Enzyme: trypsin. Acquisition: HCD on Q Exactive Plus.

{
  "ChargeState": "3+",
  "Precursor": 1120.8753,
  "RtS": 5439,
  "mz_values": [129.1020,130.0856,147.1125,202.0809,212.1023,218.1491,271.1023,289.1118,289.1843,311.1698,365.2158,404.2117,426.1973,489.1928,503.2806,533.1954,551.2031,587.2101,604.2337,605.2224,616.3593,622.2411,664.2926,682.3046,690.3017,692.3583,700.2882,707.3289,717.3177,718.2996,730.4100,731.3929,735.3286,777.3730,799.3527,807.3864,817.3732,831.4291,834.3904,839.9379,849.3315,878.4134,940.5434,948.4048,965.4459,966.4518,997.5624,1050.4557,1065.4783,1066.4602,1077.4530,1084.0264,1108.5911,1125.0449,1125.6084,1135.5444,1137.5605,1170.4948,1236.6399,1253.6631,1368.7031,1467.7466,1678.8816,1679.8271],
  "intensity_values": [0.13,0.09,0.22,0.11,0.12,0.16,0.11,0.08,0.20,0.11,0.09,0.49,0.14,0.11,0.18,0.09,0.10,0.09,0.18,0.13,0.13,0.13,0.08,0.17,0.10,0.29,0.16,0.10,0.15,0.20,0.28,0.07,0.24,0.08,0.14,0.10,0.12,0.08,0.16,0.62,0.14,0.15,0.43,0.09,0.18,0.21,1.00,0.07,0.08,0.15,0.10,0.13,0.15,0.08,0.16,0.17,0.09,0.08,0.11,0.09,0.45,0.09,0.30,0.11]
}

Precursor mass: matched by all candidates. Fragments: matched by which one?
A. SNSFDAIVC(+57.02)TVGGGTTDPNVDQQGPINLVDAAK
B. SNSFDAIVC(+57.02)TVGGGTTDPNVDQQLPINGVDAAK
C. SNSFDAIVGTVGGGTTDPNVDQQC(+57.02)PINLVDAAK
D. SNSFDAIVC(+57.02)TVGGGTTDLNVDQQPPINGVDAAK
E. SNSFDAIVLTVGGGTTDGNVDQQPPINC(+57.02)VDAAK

(A)
Compare the matched b and y ions: 21 for A, 18 for B, 15 for C, 14 for D and 11 for E.

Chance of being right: 99%
Peak assignments: y1 at 147.1125, y2 at 218.1491, y3 at 289.1843, y4 at 404.2117, y5 at 503.2806, y6 at 616.3593, y7 at 730.4100, y9 at 940.5434, y10 at 997.5624, y11 at 1125.6084, y12 at 1253.6631, y13 at 1368.7031, y14 at 1467.7466, y16 at 1678.8816, y16^2 at 839.9379, y22^2 at 1084.0264, b2 at 202.0809, b3 at 289.1118, b5 at 551.2031, b6 at 622.2411, b7 at 735.3286, b8 at 834.3904, y1-H2O at 129.1020, y1-NH3 at 130.0856, y11-NH3 at 1108.5911, y12-NH3 at 1236.6399, y16-NH3^2 at 831.4291, y23-NH3^2 at 1125.0449, b3-H2O at 271.1023, b5-H2O at 533.1954, b6-H2O at 604.2337, b6-NH3 at 605.2224, b7-H2O at 717.3177, b7-NH3 at 718.2996, b8-NH3 at 817.3732, b10-H2O at 1077.4530, a7 at 707.3289, internal PN at 212.1023, internal PNV at 311.1698, internal DPNV at 426.1973